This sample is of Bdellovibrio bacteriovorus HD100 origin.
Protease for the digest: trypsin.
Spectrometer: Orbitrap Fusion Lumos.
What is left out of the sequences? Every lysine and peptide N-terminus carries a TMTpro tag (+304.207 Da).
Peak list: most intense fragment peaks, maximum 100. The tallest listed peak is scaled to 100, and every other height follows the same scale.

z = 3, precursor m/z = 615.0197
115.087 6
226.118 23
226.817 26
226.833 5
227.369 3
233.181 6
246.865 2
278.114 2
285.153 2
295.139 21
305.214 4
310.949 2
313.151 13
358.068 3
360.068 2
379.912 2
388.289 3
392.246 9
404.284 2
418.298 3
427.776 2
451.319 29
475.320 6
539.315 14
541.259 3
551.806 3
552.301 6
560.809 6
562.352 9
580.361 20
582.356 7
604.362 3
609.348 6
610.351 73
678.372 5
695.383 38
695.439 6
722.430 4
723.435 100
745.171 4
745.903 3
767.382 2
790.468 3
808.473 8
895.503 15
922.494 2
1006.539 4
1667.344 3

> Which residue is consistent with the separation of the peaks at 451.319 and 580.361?
The distance between the peaks is 129.042, which fits the residue mass of glutamate (E), 129.043.

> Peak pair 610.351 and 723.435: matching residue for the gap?
The two peaks differ by 113.084; this matches leucine or isoleucine (L/I), residue mass 113.084.

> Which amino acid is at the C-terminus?
K = lysine.

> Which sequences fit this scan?
SFALPQSIDEK
Certainty: secure

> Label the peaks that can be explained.
451.319 y1, 580.361 y2, 695.383 y3, 808.473 y4, 895.503 y5, 560.809 y7++, 392.246 b1, 539.315 b2, 610.351 b3, 723.435 b4, 562.352 y2-H2O, 790.468 y4-H2O, 1006.539 y6-NH3, 551.806 y7-H2O++, 552.301 y7-NH3++, 582.356 a3, 695.439 a4, 609.348 prec-NH3+++, 226.118 internal PQ, 295.139 internal PQS-H2O, 313.151 internal PQS, 541.259 internal PQSID, 305.214 whole tag

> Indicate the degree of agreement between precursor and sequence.
m/z (calc) = 615.0201; error = -0.6 ppm.

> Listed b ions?
b1, b2, b3 and b4.

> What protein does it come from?
Small heat shock protein (hspC, Q6MPD8), residues 114 to 124.